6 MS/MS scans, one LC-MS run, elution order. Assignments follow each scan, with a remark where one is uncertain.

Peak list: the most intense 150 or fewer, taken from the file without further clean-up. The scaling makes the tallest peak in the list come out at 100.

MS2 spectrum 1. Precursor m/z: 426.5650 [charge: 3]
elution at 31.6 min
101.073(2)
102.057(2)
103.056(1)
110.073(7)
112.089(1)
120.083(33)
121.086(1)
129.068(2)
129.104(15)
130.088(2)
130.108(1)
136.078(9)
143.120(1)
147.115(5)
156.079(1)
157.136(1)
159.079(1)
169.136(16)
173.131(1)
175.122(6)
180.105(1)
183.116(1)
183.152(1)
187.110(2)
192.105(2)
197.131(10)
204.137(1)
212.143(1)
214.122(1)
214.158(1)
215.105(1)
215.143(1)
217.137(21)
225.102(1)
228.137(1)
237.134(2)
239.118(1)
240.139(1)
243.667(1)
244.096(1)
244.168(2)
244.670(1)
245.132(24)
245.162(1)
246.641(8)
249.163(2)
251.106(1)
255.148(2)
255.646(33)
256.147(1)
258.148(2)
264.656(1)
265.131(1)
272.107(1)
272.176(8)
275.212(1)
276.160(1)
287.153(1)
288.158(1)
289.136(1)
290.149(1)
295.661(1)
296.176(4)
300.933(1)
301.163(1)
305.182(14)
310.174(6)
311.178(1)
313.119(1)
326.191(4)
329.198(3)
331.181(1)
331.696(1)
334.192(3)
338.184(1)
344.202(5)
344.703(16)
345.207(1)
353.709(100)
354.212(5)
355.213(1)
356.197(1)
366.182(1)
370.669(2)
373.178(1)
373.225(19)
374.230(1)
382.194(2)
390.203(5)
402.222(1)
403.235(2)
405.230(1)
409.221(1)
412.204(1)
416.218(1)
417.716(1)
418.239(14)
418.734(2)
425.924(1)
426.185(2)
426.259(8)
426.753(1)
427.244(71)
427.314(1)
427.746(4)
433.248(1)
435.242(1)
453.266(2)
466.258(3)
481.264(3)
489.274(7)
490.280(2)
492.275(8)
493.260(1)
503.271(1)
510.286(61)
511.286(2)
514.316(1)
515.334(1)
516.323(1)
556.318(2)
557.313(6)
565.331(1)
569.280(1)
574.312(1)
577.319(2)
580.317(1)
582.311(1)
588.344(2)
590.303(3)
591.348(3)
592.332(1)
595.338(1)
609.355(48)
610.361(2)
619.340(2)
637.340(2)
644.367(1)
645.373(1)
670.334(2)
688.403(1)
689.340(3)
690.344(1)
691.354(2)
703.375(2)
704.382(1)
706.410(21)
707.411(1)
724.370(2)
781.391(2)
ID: C(cam)KITADVVNEK isolated at M+1
Confidence: 90%
Share of listed intensity explained: 7%
Source protein: ATP-dependent Clp protease ATP-binding subunit ClpX (clpX, A0A1D2K6L5)
Fragment matches: 102.057: Imm-E, 129.104: y1-H2O, 130.088: y1-NH3, 130.108: y1-H2O M+1, 147.115: y1, 258.148: y2-H2O, 272.107: b2-NH3, 276.160: y2, 289.136: b2, 373.178: y3-NH3, 390.203: y3, 402.222: b3, 435.242: b8-H2O 2+, 489.274: y4, 490.280: y4 M+1, 503.271: b4, 574.312: b5, 588.344: y5, 689.340: b6, 690.344: b6 M+1, 703.375: y6, 704.382: y6 M+1

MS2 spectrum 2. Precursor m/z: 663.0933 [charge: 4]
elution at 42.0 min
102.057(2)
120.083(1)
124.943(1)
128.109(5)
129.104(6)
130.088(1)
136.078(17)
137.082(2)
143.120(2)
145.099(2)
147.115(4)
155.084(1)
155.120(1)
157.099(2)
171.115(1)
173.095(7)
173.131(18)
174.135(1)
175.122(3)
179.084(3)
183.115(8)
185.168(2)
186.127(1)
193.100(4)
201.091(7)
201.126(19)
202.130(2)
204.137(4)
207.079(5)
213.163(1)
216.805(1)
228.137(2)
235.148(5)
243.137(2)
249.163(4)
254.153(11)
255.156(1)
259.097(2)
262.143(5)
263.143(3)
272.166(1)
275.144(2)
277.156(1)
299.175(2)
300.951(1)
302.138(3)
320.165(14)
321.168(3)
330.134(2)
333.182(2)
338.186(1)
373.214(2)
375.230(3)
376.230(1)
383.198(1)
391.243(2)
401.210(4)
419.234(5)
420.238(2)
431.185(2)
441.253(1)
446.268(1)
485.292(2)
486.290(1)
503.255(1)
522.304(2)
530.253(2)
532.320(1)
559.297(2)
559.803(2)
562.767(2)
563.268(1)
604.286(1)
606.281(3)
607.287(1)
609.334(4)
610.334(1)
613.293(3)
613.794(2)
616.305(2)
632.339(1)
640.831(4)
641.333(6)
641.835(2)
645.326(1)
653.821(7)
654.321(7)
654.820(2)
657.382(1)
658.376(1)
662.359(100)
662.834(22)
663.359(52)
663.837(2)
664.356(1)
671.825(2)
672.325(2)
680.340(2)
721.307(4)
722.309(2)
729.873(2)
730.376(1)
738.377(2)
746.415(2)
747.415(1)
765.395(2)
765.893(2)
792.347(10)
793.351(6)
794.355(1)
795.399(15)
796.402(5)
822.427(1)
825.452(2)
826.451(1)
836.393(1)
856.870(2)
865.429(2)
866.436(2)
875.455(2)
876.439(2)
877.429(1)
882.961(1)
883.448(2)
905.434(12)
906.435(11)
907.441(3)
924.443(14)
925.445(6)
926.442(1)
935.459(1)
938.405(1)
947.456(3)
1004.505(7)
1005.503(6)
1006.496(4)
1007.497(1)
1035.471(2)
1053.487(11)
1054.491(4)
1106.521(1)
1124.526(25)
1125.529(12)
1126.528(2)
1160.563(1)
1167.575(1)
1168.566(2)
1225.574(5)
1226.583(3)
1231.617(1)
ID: IKADYNTEAIAVQANVADEDDVKR isolated at M+1
Confidence: 40%
Competing matches: IKADYN(deam)TEAIAVQANVADEDDVKR - 5%
Either deamidation, or the instrument picked a heavier isotope.
Fragment matches (top candidate): 102.057: Imm-E, 136.078: Imm-Y, 137.082: Imm-Y M+1, 175.122: y1, 616.305: y11 2+, 632.339: y5, 671.825: y12-NH3 2+, 672.325: y12-NH3 2+ M+1, 680.340: y12 2+, 729.873: y13 2+, 730.376: y13 2+ M+1, 765.395: y14 2+, 765.893: y14 2+ M+1, 935.459: b8, 947.456: y8, 1160.563: y10, 1168.566: y21 2+, 1231.617: y11

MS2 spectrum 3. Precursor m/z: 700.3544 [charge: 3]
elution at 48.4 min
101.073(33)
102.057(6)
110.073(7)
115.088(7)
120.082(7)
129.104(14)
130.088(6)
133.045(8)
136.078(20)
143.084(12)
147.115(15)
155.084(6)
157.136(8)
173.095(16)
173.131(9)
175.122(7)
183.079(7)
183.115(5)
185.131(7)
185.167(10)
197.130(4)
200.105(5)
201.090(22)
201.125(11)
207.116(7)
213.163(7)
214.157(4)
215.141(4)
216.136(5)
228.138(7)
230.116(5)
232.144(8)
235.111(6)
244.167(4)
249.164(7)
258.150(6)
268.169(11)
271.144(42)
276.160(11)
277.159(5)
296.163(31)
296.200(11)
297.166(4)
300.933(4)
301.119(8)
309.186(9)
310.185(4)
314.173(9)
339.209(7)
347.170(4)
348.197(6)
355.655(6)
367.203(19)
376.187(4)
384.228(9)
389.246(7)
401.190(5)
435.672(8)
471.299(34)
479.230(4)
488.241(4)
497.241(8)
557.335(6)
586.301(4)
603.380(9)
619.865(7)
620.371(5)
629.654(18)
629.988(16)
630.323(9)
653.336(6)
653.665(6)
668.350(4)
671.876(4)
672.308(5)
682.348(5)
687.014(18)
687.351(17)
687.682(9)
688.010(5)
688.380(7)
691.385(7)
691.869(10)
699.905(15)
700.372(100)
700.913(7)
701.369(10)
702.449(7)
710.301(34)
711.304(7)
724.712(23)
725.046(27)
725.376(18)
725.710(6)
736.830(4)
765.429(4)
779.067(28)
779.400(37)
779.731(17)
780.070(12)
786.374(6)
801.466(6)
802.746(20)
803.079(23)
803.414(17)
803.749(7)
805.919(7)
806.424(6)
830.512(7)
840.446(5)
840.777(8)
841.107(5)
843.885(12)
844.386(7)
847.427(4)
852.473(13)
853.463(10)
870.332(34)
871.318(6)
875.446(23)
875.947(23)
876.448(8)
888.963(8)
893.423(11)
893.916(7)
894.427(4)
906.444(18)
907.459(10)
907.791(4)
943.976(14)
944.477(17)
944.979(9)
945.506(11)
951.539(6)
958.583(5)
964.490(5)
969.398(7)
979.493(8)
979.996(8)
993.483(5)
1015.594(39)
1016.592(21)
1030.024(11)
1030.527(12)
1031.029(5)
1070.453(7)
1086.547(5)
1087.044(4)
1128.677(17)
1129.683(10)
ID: LSIVDVEN(deam)GHQPLAYDDGR
Confidence: 80%
Fragment matches: 101.073: Imm-Q, 102.057: Imm-E, 110.073: Imm-H, 136.078: Imm-Y, 173.131: a2, 175.122: y1, 183.115: b2-H2O, 201.125: b2, 232.144: y2, 296.200: b3-H2O, 347.170: y3, 672.308: y12 2+, 736.830: y13 2+, 786.374: y14 2+, 843.885: y15 2+, 844.386: y15 2+ M+1, 893.423: y16 2+, 906.444: y8, 993.483: y18 2+

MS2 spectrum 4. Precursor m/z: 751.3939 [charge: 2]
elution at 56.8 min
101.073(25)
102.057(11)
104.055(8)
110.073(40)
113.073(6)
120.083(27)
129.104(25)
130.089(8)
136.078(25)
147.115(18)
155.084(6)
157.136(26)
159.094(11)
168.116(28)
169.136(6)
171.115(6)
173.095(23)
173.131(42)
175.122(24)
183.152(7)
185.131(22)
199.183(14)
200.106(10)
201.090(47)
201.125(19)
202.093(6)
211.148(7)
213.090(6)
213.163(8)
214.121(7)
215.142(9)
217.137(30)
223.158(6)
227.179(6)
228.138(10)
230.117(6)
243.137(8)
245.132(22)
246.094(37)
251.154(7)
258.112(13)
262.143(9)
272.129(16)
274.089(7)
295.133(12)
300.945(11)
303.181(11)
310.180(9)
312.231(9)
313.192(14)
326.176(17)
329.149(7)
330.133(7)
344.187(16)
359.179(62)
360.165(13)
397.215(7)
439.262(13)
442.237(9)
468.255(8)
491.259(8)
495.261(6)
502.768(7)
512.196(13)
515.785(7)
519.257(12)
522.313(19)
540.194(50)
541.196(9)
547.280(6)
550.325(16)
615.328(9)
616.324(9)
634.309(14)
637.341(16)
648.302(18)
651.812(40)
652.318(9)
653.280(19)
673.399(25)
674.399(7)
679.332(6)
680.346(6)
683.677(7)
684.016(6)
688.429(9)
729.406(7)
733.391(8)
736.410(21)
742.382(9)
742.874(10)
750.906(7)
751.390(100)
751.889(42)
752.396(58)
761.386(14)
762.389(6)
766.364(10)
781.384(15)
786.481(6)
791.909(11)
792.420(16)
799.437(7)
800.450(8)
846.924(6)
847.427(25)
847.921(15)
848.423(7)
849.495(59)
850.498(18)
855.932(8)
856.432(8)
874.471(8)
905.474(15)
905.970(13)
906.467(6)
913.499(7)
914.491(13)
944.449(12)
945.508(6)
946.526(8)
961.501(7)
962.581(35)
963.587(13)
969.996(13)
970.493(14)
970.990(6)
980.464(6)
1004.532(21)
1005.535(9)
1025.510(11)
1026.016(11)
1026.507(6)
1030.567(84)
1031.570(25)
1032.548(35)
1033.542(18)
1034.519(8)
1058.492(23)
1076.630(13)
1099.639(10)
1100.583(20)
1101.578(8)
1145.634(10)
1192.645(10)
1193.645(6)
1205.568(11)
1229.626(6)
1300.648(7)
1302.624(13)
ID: (fo)-MNEHILVDYIAR
Confidence: 65%
Fragment matches: 102.057: Imm-E, 104.055: Imm-M, 110.073: Imm-H, 136.078: Imm-Y, 175.122: y1, 246.094: a2, 274.089: b2, 491.259: internal LVDY, 512.196: a4, 522.313: y4, 540.194: b4, 541.196: b4 M+1, 550.325: y9 2+, 637.341: y5, 653.280: b5, 736.410: y6, 742.382: p-H2O 2+, 742.874: p-NH3 2+, 751.390: p 2+, 751.889: p 2+ M+1, 752.396: p 2+ M+2, 766.364: b6, 847.427: b7-H2O, 848.423: b7-H2O M+1, 849.495: y7, 850.498: y7 M+1, 962.581: y8, 963.587: y8 M+1, 980.464: b8, 1099.639: y9

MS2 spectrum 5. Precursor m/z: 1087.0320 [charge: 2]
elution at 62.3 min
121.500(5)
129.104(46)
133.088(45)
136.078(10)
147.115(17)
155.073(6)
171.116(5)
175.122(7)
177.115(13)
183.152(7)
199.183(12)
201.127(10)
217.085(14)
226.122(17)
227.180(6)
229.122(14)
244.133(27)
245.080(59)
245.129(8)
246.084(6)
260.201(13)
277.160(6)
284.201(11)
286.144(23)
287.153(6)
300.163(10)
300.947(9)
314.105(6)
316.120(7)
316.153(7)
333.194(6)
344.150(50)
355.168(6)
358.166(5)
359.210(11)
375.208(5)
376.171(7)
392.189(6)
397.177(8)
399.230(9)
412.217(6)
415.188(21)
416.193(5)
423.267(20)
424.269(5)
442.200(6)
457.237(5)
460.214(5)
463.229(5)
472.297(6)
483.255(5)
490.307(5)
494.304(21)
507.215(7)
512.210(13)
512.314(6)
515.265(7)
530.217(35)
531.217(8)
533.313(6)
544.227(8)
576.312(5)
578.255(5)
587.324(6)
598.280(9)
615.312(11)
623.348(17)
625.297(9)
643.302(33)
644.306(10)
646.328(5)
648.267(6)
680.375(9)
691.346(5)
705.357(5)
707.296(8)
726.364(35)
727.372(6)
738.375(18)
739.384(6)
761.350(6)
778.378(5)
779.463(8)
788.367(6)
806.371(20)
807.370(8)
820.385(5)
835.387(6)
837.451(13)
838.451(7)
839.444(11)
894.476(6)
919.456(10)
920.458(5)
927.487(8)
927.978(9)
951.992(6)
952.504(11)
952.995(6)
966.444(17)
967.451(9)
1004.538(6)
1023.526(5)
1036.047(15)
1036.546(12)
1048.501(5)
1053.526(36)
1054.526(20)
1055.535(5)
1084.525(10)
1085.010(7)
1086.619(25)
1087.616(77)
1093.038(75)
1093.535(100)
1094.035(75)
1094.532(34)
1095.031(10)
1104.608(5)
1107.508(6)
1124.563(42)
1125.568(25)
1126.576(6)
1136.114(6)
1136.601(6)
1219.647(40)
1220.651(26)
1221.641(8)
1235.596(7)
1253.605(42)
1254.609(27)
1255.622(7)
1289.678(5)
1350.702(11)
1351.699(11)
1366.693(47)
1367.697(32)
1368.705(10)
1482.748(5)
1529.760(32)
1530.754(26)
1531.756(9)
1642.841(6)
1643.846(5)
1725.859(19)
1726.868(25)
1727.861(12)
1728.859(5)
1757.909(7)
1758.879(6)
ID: DEVADLYLEASEVDEAYIK isolated at M+1
Confidence: 99%
Share of listed intensity explained: 46%
Source protein: 5-dehydro-2-deoxygluconokinase (iolC, A0A1D2KH85)
Fragment matches: 129.104: y1-H2O, 136.078: Imm-Y, 147.115: y1, 171.116: internal VA, 201.127: internal EV-CO, 217.085: a2, 229.122: internal EV, 245.080: b2, 246.084: b2 M+1, 260.201: y2, 277.160: internal LY, 286.144: internal VAD, 316.120: internal DEA, 316.153: a3, 344.150: b3, 392.189: internal DLY, 397.177: b4-H2O, 399.230: internal VADL, 415.188: b4, 416.193: b4 M+1, 423.267: y3, 424.269: y3 M+1, 463.229: internal ADLY, 494.304: y4, 512.210: b5-H2O, 530.217: b5, 531.217: b5 M+1, 615.312: a6, 623.348: y5, 625.297: b6-H2O, 643.302: b6, 644.306: b6 M+1, 738.375: y6, 739.384: y6 M+1, 778.378: a7, 806.371: b7, 807.370: b7 M+1, 837.451: y7, 838.451: y7 M+1, 919.456: b8, 920.458: b8 M+1, 1048.501: b9, 1053.526: y9, 1054.526: y9 M+1, 1055.535: y9 M+2, 1124.563: y10, 1125.568: y10 M+1, 1126.576: y10 M+2, 1235.596: y11-H2O, 1253.605: y11, 1254.609: y11 M+1, 1255.622: y11 M+2, 1366.693: y12, 1367.697: y12 M+1, 1368.705: y12 M+2, 1529.760: y13, 1530.754: y13 M+1, 1531.756: y13 M+2, 1642.841: y14, 1643.846: y14 M+1

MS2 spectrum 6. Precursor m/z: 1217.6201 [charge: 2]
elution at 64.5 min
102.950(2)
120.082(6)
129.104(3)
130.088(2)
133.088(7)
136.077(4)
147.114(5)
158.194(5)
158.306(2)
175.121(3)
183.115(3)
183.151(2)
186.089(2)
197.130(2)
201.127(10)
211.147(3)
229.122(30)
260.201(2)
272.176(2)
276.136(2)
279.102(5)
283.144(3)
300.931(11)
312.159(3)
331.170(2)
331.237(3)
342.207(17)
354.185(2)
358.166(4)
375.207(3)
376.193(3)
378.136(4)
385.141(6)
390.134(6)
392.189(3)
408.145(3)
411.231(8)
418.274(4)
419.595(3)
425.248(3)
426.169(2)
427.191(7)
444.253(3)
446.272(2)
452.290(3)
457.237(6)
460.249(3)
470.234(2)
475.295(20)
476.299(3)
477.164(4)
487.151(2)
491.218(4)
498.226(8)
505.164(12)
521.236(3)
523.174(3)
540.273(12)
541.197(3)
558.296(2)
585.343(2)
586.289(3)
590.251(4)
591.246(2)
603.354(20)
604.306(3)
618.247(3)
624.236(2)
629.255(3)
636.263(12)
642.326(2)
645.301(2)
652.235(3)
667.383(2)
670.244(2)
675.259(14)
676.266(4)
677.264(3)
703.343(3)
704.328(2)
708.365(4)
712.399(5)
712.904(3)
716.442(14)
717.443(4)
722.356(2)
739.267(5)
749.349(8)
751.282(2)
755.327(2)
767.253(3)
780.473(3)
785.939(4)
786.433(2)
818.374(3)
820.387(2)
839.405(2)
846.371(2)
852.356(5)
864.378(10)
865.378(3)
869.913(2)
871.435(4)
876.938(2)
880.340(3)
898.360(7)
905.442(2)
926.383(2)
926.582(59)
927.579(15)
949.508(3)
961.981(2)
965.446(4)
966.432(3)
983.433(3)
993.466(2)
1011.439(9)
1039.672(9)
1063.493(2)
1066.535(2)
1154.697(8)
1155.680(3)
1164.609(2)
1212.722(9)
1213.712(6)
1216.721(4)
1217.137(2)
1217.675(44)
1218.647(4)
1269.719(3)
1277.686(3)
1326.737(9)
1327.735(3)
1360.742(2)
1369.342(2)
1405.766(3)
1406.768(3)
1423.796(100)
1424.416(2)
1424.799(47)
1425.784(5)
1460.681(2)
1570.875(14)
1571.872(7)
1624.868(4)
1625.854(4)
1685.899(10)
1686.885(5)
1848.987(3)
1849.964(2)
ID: DLLS(fo)EYDFPGDDIPIIQGSALK
Confidence: 80%
Fragment matches: 120.082: Imm-F, 129.104: y1-H2O, 130.088: y1-NH3, 136.077: Imm-Y, 147.114: y1, 183.151: internal IP-CO, 186.089: internal QG, 201.127: a2, 211.147: internal IP, 229.122: b2, 260.201: y2, 279.102: internal YD, 331.237: y3, 342.207: b3, 358.166: internal LS(fo)E, 385.141: internal PGDD, 390.134: internal S(fo)EY-H2O, 408.145: internal S(fo)EY, 418.274: y4, 452.290: internal PIIQ, 457.237: b4, 475.295: y5, 476.299: y5 M+1, 498.226: internal PGDDI, 523.174: internal S(fo)EYD, 585.343: y6-H2O, 586.289: b5, 603.354: y6, 712.399: y14 2+, 712.904: y14 2+ M+1, 716.442: y7, 717.443: y7 M+1, 749.349: b6, 785.939: y15 2+, 846.371: b7-H2O, 864.378: b7, 865.378: b7 M+1, 926.582: y9, 927.579: y9 M+1, 1011.439: b8, 1039.672: y10, 1154.697: y11, 1269.719: y12, 1326.737: y13, 1327.735: y13 M+1, 1405.766: y14-H2O, 1406.768: y14-H2O M+1, 1423.796: y14, 1424.799: y14 M+1, 1570.875: y15, 1571.872: y15 M+1, 1685.899: y16, 1848.987: y17

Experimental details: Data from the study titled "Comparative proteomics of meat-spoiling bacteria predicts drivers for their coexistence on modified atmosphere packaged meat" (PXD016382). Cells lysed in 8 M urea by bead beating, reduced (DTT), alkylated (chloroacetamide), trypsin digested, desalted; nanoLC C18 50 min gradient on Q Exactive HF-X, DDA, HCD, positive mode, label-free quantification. The digesting enzyme was trypsin. Note that the data were acquired on Q Exactive HF-X with HCD fragmentation.